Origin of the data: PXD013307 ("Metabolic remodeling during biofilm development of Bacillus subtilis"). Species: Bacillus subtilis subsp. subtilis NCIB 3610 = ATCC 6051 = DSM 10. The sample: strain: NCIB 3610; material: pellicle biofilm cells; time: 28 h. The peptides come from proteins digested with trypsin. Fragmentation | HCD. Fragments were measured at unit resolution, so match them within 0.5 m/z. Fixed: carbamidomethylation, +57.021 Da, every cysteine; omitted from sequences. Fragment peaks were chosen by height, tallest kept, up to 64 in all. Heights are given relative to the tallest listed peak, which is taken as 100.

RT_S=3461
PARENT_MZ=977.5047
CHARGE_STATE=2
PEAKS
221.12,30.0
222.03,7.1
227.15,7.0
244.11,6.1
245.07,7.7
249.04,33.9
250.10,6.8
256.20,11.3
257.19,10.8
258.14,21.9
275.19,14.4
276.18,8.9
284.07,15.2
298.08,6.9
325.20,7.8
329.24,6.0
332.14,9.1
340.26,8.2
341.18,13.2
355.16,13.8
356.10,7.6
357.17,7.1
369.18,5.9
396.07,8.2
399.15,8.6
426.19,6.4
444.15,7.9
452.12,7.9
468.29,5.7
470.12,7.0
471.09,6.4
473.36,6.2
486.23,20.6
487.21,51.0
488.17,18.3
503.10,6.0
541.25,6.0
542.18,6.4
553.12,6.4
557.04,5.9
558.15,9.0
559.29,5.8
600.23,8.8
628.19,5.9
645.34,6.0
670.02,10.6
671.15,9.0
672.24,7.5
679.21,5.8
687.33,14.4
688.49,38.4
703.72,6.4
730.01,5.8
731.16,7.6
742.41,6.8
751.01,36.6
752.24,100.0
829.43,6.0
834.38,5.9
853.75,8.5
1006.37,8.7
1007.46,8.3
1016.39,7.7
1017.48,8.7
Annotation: 275.19 y2 | 487.21 y4 | 600.23 y5 | 687.33 y6 | 834.38 y7 | 1006.37 y9 | 249.04 b2 | 396.07 b3 | 258.14 y2-NH3 | 470.12 y4-NH3 | 221.12 a2 | 488.17 y4 M+1
Interpretation: TFFPSPGTITAFSLPDQK
Posterior probability: 0.99
Modifications: none
Elemental formula: C92H136N20O27
Theoretical neutral mass: 1952.9884 Da
Precursor error: +3.3 ppm
Explained intensity: 28%
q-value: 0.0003
Source protein: Biotin carboxylase 2 (accC2, O34544)
Order not fixed by the main ion series: T1-F2, P4-I9, T10-A11, P15-D16, Q17-K18